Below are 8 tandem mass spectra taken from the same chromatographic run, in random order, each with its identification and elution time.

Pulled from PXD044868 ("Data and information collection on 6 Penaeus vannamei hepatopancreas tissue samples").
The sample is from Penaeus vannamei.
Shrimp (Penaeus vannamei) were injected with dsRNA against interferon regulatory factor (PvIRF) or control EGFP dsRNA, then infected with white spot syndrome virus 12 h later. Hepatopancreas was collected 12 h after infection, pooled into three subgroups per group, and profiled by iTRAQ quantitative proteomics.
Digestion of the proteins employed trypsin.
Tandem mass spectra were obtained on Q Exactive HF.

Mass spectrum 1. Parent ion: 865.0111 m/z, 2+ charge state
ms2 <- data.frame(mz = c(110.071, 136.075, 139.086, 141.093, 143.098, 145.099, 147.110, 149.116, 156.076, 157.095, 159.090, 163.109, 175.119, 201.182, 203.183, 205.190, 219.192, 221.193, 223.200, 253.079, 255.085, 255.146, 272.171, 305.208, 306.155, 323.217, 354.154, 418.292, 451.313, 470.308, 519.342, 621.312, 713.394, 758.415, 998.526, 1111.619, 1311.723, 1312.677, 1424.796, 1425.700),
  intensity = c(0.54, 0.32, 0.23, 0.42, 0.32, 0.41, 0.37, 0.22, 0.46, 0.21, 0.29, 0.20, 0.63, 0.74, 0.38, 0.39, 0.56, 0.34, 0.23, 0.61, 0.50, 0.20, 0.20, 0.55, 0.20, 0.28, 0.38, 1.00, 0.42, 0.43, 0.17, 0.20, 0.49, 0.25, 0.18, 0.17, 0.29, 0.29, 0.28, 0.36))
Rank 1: [iTRAQ8plex]-LTVIAVDGADVVPR [almost certain]
Assigned peaks:
b1	418.292
y1	175.119
y7	713.394
y4	470.308
y13	1311.723
y2	272.171
y2-NH3	255.146
y10	998.526
b2	519.342
RT (min): 50.6

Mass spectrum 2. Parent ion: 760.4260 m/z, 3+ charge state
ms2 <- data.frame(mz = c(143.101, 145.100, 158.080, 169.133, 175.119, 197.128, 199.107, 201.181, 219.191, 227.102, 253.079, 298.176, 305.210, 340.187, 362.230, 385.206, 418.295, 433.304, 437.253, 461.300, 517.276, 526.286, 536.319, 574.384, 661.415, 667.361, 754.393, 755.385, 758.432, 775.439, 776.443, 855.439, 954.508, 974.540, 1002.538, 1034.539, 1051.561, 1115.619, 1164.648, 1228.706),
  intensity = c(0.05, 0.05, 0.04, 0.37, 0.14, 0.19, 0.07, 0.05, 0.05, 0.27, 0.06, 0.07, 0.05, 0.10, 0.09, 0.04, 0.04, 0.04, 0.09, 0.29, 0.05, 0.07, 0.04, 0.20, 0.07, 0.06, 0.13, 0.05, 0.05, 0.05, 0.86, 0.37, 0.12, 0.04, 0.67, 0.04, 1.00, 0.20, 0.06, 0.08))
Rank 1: [iTRAQ8plex]-GVISDPELLPVTSMTFLR [almost certain]
Assigned peaks:
y9	1051.561
b5	776.443
b7	1002.538
internal PV-CO	169.133
y7	855.439
b2	461.300
internal PE	227.102
b3	574.384
b8	1115.619
internal PV	197.128
y1	175.119
y6	754.393
y8	954.508
internal PEL	340.187
b1	362.230
b9	1228.706
internal PE-CO	199.107
y9++	526.286
internal PVT	298.176
b4	661.415
y5	667.361
y10	1164.648
b5-H2O	758.432
tag ion	305.210
y9-H2O++	517.276
y9-NH3	1034.539
a2	433.304
a7	974.540
internal PVTS	385.206
y4	536.319
RT (min): 55.8

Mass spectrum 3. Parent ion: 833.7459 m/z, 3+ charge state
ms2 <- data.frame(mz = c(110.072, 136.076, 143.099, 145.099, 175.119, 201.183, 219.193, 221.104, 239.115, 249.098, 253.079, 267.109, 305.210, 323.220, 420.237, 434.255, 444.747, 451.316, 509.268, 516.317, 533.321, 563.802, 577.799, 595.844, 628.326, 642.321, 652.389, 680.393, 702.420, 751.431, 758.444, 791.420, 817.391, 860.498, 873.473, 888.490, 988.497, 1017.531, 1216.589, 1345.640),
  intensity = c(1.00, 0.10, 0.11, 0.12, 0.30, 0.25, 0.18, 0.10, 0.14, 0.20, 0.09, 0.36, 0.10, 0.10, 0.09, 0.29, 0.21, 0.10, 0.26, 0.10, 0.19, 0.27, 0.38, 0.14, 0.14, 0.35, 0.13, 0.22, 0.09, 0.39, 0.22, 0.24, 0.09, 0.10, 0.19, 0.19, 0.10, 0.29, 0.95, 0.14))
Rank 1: [iTRAQ8plex]-EVFAHEHEPMDDLEEIVR [almost certain]
Assigned peaks:
Imm-H	110.072
y10	1216.589
b4	751.431
b7++	577.799
internal HE	267.109
b8++	642.321
y1	175.119
b1	434.255
b6	1017.531
b6++	509.268
y6	758.444
b3	680.393
b5++	444.747
internal HE-H2O	249.098
b2	533.321
b5	888.490
y7	873.473
internal HE-CO	239.115
y11	1345.640
y5-NH3	628.326
a5	860.498
y4	516.317
y8	988.497
RT (min): 45.6

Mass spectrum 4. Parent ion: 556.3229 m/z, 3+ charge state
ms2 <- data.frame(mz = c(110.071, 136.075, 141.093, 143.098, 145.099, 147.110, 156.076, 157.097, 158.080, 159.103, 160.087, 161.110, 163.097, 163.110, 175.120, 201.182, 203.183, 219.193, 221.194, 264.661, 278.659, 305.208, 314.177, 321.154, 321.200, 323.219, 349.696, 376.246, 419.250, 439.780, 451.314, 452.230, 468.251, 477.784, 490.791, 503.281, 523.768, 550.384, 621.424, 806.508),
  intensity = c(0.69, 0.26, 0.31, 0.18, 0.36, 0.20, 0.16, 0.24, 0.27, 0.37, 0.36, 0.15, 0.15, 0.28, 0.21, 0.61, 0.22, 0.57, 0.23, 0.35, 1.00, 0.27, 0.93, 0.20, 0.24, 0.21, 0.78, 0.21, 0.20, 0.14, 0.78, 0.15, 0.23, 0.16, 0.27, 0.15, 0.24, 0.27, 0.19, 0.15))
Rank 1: [iTRAQ8plex]-GGHAAYGQAVK[iTRAQ8plex] [almost certain]
Assigned peaks:
b3++	278.659
b4++	314.177
b5++	349.696
y1	451.314
Imm-H	110.071
y2	550.384
Imm-Y	136.075
b8++	523.768
b2	419.250
y3	621.424
y5	806.508
RT (min): 18.8

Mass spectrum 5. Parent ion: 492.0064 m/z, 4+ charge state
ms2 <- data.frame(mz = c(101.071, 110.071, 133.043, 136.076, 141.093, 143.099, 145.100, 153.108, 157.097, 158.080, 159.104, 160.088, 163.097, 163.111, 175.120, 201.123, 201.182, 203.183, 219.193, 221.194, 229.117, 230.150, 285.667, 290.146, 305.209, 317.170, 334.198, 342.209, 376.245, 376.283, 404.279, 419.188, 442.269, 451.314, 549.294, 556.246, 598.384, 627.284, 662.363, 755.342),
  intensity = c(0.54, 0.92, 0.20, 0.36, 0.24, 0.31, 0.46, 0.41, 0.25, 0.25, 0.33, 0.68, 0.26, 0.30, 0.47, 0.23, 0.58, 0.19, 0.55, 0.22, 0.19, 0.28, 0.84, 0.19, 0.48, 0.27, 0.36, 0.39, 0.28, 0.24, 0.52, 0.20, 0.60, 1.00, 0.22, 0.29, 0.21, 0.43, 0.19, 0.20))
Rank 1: [iTRAQ8plex]-HQLVEADIQAHEDR [almost certain]
Assigned peaks:
Imm-H	110.071
b2++	285.667
b1	442.269
Imm-Q	101.071
y1	175.120
y5	627.284
b3++	342.209
y4	556.246
b7++	549.294
y3	419.188
y6	755.342
y2	290.146
RT (min): 28.4

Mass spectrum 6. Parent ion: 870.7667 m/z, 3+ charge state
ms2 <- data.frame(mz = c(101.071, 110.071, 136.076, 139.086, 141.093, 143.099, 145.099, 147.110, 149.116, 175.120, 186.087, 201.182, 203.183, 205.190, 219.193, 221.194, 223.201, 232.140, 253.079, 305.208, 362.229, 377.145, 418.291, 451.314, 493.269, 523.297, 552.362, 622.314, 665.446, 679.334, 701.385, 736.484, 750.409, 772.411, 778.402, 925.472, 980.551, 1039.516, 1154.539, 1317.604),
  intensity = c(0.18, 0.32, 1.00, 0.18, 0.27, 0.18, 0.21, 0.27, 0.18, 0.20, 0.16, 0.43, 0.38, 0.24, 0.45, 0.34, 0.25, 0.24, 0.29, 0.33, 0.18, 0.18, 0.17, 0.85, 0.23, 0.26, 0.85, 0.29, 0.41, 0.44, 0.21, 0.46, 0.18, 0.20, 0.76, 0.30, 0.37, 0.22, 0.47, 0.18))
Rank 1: [iTRAQ8plex]-GMEGVFNDYGQQDEALTK[iTRAQ8plex] [almost certain]
Assigned peaks:
Imm-Y	136.076
y1	451.314
y2	552.362
b5	778.402
b8	1154.539
y4	736.484
b4	679.334
y3	665.446
y6	980.551
b6	925.472
b3	622.314
b2	493.269
b7	1039.516
a5	750.409
Imm-Q	101.071
b9	1317.604
b1	362.229
internal FND	377.145
internal GQ	186.087
RT (min): 42.4

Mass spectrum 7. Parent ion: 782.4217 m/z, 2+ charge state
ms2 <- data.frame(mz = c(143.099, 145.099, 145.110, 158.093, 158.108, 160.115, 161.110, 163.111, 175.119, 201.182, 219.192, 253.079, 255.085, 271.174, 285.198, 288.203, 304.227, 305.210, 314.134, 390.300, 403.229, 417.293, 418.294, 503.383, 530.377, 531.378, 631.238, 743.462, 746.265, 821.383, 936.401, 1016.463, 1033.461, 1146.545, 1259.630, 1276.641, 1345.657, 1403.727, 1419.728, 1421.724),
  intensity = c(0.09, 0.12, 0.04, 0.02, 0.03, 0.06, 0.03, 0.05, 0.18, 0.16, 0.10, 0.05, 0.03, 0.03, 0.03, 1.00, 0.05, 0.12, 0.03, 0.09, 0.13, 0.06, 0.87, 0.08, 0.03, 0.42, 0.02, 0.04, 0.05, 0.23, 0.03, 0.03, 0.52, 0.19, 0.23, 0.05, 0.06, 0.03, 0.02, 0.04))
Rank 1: [iTRAQ8plex]-LIPDTMADDIR [almost certain]
Assigned peaks:
y2	288.203
b1	418.294
y9	1033.461
b2	531.378
y7	821.383
y10	1146.545
y1	175.119
y3	403.229
tag ion	305.210
a1	390.300
a2	503.383
b9	1276.641
b4	743.462
y8	936.401
y2-NH3	271.174
internal PDT	314.134
internal PDTMAD	631.238
y1-NH3	158.093
RT (min): 45.4

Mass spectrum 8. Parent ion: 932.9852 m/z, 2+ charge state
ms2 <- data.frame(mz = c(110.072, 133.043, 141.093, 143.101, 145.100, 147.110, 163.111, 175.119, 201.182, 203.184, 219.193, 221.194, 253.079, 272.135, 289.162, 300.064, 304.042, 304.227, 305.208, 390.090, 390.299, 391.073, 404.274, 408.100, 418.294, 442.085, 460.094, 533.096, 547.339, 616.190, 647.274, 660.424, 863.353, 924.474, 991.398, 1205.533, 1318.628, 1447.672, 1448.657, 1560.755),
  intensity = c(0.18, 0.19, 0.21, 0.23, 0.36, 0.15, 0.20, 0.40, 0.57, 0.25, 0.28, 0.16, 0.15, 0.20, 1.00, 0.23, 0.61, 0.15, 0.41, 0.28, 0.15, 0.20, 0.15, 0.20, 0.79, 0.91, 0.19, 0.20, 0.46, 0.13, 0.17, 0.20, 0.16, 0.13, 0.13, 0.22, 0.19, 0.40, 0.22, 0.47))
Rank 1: [iTRAQ8plex]-IELTIQSENEDNR [almost certain]
Assigned peaks:
y2	289.162
b1	418.294
b2	547.339
y1	175.119
y12	1447.672
y10	1205.533
y2-NH3	272.135
b3	660.424
y11	1318.628
y5	647.274
y7	863.353
a1	390.299
y8	991.398
p-NH3++	924.474
RT (min): 39.1